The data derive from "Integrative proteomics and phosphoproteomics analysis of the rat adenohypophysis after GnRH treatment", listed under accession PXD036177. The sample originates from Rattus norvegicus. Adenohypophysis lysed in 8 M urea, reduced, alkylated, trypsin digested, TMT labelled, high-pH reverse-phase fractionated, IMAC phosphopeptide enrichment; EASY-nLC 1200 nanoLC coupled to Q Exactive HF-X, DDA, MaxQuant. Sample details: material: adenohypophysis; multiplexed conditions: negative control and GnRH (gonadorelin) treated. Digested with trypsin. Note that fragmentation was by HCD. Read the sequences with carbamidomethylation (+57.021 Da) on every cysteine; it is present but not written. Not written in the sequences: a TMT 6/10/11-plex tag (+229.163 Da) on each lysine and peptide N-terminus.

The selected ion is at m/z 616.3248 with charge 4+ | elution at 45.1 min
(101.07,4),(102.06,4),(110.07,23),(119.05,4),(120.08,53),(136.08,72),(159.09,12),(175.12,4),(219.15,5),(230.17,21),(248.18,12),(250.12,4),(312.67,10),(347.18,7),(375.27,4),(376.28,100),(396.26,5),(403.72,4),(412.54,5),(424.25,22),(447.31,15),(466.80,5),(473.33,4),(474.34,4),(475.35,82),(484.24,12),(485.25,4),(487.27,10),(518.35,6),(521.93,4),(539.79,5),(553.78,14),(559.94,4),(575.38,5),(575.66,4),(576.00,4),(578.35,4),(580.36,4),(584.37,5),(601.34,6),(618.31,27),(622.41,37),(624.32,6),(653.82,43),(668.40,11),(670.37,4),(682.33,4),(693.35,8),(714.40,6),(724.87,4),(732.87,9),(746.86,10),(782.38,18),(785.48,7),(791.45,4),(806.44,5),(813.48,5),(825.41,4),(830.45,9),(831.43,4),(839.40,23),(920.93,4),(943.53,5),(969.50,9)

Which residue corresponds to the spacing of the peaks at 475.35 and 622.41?
The gap amounts to 147.06; the matching residue is phenylalanine (F) at residue mass 147.07.

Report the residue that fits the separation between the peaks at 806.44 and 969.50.
The gap equals 163.06 and corresponds to tyrosine (Y), which has a residue mass of 163.06.

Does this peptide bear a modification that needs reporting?
Negative.

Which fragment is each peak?
376.28 y1, 475.35 y2, 622.41 y3, 785.48 y4, 424.25 b2, 693.35 b5, 347.18 b5++, 806.44 b6, 403.72 b6++, 969.50 b7, 485.25 b7++, 553.78 b8++, 618.31 b9++, 412.54 b9+++, 653.82 b10++, 746.86 b11++, 782.38 b12++, 521.93 b12+++, 839.40 b13++, 559.94 b13+++, 920.93 b14++, 396.26 a2, 102.06 immonium E, 110.07 immonium H, 120.08 immonium F, 136.08 immonium Y, 159.09 immonium W, 230.17 intact tag

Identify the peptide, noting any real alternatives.
#1 GHPGDIYHEAWANYFVK: 99%

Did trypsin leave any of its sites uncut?
There are none.

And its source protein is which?
Glucosylceramidase (Gba1, B2RYC9), residues 218 to 234.

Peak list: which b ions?
b2, b5, b6, b7, b8, b9, b10, b11, b12, b13 and b14.

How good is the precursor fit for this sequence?
The theoretical value, m/z 616.3219, yields a relative error of +4.7 ppm.